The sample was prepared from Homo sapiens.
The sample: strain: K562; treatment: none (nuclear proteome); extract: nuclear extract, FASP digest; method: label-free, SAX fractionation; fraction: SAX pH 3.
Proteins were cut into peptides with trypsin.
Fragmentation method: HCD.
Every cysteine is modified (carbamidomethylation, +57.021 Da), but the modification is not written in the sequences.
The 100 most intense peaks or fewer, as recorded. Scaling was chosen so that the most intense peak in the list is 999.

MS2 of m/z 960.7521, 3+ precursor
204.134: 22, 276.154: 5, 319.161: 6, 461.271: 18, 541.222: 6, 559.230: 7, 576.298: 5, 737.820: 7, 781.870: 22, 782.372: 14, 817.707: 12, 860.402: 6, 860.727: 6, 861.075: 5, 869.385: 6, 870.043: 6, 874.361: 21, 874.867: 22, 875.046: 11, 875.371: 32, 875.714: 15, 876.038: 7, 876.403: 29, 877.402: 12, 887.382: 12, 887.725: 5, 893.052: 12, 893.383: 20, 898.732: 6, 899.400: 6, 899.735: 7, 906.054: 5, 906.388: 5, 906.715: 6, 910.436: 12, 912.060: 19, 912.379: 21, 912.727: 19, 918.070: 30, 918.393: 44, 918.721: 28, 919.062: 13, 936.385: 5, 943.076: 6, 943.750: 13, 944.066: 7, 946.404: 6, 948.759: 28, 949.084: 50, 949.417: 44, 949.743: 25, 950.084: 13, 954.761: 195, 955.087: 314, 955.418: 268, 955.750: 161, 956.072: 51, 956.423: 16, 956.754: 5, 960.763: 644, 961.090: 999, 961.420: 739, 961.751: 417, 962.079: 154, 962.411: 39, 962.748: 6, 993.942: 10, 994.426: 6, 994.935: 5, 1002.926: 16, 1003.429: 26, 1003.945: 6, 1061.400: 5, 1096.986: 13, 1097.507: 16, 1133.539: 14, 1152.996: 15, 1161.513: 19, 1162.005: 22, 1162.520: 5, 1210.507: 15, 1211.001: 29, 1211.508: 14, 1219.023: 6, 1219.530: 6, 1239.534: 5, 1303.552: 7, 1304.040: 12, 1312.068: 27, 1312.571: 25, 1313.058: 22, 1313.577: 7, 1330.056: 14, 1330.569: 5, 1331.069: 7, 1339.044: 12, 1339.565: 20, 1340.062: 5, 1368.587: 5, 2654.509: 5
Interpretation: EKGEDEKEEEDRKETGDGKENEDGK
Match confidence: high, 90%
Molecular formula: C113H182N34O54 | Calculated mass: 2879.2541 Da | Error: -6.8 ppm | Bond coverage: 9 of 24 | Organism: Homo sapiens | Observed mass: 2879.234 Da | Order not shown by the fragments: E1-K2, G3-E4, K7-D11, K13-D17, G18-E22, G24-K25
Peak labels: 955.09 (prec-H2O+++ iso1); 955.42 (prec-H2O+++ iso2); 954.76 (prec-H2O+++); 955.75 (prec-H2O+++ iso3); 1211.00 (y21-NH3++ iso1); 876.40 (y8); 1312.07 (y23++); 1003.43 (b17++ iso1); 1312.57 (y23++ iso1); 1162.01 (y20++ iso1); 781.87 (y14++); 204.13 (y2); 1161.51 (y20++); 1002.93 (b17++); 1210.51 (y21-NH3++); 1153.00 (y20-NH3++); 1330.06 (b23-H2O++); 782.37 (y14++ iso1); 1211.51 (y21-NH3++ iso2); 1096.99 (y19++); 877.40 (y8 iso1); 1339.04 (b23++); 875.05 (y23+++); 993.94 (b17-H2O++); 559.23 (b5); 1303.55 (y23-NH3++); 737.82 (b12++); 319.16 (y3); 1219.53 (y21++ iso1); 1219.02 (y21++); 541.22 (b5-H2O); 994.43 (b17-NH3++); 994.94 (b17-NH3++ iso1)